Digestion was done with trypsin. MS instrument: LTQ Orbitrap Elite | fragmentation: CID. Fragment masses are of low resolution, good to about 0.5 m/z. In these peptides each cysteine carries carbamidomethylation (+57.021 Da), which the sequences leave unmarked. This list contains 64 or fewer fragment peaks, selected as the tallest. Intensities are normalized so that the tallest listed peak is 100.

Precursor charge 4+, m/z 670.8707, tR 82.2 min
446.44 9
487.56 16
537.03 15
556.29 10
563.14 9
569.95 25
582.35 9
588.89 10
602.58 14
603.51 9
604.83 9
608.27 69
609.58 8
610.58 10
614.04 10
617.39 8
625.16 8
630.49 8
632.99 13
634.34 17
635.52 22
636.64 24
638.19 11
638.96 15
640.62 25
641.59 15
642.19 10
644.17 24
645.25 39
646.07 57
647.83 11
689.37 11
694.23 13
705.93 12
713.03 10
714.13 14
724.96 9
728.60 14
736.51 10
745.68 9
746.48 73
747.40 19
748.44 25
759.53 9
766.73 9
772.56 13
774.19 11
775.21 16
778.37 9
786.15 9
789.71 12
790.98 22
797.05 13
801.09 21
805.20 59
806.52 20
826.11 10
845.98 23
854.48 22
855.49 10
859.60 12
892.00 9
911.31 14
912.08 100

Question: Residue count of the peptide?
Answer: 24 residues in total.

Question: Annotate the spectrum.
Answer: 446.44: y4+ | 689.37: y7+ +SGV | 746.48: y8+ +G | 859.60: y9+ +I | 748.44: b12++ | 805.20: b13++ +L | 854.48: b14++ +V | 608.27: b15+++ +N | 646.07: b16+++ +I | 747.40: y8+ M+1

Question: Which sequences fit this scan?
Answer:
* FQTNHPHIFPYLLVNIGSGVSIVK, secure, 99%

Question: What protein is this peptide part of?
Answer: 4'-phosphopantetheine phosphatase (PANK4, Q9NVE7), residues 179 to 202.